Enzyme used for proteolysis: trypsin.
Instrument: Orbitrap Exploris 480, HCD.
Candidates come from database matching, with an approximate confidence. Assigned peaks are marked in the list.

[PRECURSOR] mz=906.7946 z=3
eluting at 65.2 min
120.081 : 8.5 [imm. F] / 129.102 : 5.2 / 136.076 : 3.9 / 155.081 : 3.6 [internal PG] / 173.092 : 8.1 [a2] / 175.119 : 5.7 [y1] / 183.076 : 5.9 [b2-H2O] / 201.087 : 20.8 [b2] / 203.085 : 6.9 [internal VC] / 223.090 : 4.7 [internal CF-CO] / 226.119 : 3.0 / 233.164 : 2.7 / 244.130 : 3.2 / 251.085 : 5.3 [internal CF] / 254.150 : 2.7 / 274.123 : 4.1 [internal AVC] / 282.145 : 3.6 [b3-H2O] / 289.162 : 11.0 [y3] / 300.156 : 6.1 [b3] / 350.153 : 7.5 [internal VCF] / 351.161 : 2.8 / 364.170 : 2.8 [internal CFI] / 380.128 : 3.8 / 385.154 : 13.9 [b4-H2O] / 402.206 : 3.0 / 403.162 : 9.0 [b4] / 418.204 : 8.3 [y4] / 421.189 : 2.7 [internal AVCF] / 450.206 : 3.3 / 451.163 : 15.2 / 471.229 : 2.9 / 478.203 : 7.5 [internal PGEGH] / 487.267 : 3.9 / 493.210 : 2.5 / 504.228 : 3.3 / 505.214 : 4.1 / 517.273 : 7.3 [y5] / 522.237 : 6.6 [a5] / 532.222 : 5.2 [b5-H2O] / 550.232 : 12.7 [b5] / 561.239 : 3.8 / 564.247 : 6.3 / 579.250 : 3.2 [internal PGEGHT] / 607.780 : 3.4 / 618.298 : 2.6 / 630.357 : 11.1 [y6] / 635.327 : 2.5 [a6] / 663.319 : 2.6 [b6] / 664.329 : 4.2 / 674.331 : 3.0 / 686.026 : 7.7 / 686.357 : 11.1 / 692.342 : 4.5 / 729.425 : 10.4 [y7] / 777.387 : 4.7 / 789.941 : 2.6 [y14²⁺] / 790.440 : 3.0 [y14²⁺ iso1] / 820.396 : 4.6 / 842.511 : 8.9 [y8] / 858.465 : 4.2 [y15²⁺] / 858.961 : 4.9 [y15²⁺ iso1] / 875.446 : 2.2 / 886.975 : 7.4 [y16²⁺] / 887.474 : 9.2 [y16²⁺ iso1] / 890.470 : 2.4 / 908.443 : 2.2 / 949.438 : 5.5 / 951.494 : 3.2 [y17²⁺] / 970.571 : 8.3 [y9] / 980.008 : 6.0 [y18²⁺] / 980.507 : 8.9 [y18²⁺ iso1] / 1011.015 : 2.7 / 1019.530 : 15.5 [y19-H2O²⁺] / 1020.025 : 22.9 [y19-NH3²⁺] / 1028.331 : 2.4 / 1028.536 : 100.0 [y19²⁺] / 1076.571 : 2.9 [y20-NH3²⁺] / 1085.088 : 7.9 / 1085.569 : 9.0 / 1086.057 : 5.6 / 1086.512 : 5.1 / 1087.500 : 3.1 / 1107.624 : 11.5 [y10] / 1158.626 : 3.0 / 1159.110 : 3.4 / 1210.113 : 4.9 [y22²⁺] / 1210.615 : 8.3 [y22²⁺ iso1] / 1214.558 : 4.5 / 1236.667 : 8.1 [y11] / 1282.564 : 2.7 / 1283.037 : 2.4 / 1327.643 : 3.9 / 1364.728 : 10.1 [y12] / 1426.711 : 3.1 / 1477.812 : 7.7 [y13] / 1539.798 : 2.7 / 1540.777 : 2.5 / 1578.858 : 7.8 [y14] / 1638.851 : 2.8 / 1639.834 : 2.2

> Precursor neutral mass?
The calculation (m/z − 1.00728) × 3 returns 2717.362 Da.

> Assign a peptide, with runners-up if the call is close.
EAVCFIPGEGHTLQEHQIVLVEGGR
How sure: 99%

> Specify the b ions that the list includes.
b2, b3, b4, b5 and b6.

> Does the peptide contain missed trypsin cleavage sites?
It has none.